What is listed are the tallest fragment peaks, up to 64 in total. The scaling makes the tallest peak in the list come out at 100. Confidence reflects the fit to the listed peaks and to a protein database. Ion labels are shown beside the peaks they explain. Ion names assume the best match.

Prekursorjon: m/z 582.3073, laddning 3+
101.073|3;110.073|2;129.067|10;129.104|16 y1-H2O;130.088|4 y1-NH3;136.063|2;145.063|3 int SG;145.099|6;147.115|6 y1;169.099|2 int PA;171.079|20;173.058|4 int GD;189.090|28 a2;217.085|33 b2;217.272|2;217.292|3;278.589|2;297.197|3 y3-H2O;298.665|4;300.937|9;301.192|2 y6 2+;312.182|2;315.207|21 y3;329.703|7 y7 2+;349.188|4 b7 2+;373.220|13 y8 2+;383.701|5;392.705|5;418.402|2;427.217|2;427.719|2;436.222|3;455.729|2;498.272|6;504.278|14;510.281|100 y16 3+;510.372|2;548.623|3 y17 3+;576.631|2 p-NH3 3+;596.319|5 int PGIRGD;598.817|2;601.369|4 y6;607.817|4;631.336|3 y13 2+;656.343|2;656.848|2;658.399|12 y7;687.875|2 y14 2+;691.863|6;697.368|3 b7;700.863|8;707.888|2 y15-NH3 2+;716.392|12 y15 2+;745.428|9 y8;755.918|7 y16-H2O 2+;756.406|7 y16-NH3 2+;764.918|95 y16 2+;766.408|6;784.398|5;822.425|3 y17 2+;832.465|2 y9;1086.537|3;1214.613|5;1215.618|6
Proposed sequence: TDPGIRGDTSSGGTKPAK, very high, 99%
Matched intensity: 73%; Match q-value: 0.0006; Specificity: one end was not made by the enzyme; Order not fixed by the main ion series: R6-G7, D8-T9, G13-K15, P16-A17

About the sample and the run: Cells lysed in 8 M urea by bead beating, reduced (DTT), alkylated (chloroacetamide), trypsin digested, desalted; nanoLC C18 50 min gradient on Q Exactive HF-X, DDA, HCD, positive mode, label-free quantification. Digestion: trypsin. Acquisition details: instrument Q Exactive HF-X, fragmentation HCD.